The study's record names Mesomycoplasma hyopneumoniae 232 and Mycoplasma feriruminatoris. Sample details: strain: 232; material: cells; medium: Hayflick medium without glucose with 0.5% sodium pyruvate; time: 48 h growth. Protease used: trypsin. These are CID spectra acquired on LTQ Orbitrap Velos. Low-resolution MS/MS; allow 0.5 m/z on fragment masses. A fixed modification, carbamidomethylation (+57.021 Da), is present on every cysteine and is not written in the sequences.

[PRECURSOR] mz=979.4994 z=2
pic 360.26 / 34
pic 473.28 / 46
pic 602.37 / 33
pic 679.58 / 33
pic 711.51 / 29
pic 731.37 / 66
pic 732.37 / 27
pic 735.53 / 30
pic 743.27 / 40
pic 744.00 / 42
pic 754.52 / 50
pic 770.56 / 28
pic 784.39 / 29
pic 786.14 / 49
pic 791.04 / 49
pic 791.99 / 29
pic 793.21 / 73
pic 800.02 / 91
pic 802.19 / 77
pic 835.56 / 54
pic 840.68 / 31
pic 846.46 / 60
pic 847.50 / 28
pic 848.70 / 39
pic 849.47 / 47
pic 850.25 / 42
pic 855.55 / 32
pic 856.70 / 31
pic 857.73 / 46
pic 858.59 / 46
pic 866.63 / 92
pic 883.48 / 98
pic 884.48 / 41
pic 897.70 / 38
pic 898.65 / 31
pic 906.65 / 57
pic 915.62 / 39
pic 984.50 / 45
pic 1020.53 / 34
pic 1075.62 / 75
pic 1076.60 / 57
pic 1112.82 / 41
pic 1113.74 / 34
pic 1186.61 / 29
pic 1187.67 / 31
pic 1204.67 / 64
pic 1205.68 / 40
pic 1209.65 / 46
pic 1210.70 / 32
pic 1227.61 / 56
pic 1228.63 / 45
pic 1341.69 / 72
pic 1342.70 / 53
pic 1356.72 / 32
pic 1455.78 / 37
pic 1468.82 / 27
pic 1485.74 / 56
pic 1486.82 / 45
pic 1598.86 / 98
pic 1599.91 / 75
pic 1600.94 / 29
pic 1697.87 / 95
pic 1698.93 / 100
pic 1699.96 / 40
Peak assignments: y3 360.26; y4 473.28; y5 602.37; y6 731.37; y7 846.46; y9 1075.62; y10 1204.67; y11 1341.69; y12 1455.78; y13++ 802.19; y14++ 866.63; b6 754.52; b7 883.48; b8 984.50; b10 1227.61; b11 1356.72; b12 1485.74; b13 1598.86; b14 1697.87; b15++ 906.65; y10-H2O 1186.61; b10-H2O 1209.65; b12-NH3 1468.82; y6 M+1 732.37; y7 M+1 847.50; b7 M+1 884.48; y9 M+1 1076.60; y10 M+1 1205.68; b10-H2O M+1 1210.70; b10 M+1 1228.63; y11 M+1 1342.70; b12 M+1 1486.82; b13 M+1 1599.91; b14 M+1 1698.93
Possible sequences:
* LIEFNHETKDEEIVNK (prob. 0.99)
Chemical formula: C86H136N22O30
Calculated monoisotopic mass: 1956.9793 Da
Matched intensity: 61%
Bonds covered: 14 of 15
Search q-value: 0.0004
Protein match: Trigger factor (tig, Q601G9)
Location: 420-435
Residues the ladder does not order: none